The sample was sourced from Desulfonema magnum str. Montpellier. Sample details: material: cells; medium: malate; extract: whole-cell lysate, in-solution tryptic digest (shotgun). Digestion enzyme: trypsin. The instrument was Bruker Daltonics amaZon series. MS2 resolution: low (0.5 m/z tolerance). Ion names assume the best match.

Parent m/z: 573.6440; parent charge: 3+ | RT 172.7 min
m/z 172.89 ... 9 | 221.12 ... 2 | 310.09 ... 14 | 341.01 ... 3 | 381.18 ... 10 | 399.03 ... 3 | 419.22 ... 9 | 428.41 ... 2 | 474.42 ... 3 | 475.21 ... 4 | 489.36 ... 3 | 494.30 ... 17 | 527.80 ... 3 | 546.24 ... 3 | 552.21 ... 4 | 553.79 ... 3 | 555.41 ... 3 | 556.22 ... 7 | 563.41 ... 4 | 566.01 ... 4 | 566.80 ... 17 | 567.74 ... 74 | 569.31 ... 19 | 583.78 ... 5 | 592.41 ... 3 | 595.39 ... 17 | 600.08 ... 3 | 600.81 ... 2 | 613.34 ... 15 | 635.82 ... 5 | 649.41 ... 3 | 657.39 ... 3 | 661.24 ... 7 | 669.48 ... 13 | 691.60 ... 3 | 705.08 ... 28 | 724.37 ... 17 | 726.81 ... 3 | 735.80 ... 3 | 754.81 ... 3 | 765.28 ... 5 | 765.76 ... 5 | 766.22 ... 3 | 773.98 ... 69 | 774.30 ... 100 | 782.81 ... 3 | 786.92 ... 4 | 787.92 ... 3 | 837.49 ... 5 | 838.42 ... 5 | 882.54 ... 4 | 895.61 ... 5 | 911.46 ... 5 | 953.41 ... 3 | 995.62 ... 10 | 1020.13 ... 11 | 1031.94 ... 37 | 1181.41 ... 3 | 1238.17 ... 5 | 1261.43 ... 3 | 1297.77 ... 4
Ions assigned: 774.30: y14++, 567.74: prec-H2O+++, 569.31: b6, 724.37: y6, 595.39: y5, 494.30: y4, 566.80: y10-H2O++, 613.34: b12++, 310.09: y2, 995.62: b10, 381.18: y3, 419.22: y7++, 837.49: y7, 786.92: b15++, 882.54: b9, 489.36: b10-H2O++, 553.79: b11-H2O++
Sequence: ATPEAVEALIETIAYK
P(correct): 99%
Molecular formula: C78H127N17O26
Calculated monoisotopic mass: 1717.9138 Da
Precursor mass error: -2.1 ppm
Share of listed intensity explained: 53%
Cleavages seen: 9 of 15
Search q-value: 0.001
Species: Desulfonema magnum
Measured neutral mass: 1717.910 Da